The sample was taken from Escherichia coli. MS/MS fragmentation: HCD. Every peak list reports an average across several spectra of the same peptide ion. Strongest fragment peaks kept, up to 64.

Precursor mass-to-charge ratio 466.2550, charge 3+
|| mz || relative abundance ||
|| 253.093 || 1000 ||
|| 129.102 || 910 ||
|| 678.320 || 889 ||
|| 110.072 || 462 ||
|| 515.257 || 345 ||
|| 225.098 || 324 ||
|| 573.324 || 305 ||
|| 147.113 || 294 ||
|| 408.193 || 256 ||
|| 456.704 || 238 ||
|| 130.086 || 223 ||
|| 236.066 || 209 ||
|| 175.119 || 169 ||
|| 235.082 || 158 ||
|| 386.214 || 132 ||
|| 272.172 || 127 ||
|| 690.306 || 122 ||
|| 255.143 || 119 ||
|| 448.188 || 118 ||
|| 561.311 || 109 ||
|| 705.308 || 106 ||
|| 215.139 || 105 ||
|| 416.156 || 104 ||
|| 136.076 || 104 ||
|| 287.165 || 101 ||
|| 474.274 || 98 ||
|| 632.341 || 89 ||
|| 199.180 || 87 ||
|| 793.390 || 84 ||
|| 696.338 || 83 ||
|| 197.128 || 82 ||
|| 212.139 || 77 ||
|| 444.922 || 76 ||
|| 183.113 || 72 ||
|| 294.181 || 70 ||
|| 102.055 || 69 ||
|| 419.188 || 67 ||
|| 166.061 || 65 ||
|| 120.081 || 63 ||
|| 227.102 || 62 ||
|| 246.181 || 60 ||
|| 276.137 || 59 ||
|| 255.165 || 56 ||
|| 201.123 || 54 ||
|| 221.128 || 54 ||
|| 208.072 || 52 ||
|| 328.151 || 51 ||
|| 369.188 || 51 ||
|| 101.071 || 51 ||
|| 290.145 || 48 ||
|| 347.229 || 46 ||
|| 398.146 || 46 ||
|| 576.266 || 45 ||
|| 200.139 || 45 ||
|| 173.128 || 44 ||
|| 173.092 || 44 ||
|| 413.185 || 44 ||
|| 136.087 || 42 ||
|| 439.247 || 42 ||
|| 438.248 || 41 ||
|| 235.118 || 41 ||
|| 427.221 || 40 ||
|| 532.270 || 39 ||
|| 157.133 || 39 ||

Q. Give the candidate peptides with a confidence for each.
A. M(ox)KTFTAKPETVK, confident, 99%

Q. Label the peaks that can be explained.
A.
mz,ion
102.055,imm E
120.081,imm F
129.102,y(1)-H2O
130.086,y(1)-NH3
147.113,y(1)
212.139,b(2)-CH4SO
246.181,y(2)
276.137,b(2)
287.165,y(5)(2+)
328.151,int PET
347.229,y(3)
427.221,int PETV
444.922,prec-CH4SO(3+)
561.311,y(10)(2+)
573.324,y(5)
632.341,b(6)-CH4SO
696.338,b(6)

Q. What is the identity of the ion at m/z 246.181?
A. m/z 246.181 is identified as y(2), representing the last 2 residues (VK), charge 1+.

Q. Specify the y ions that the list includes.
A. y1, y2, y3, y5 and y10.

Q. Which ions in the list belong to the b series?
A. b2 and b6.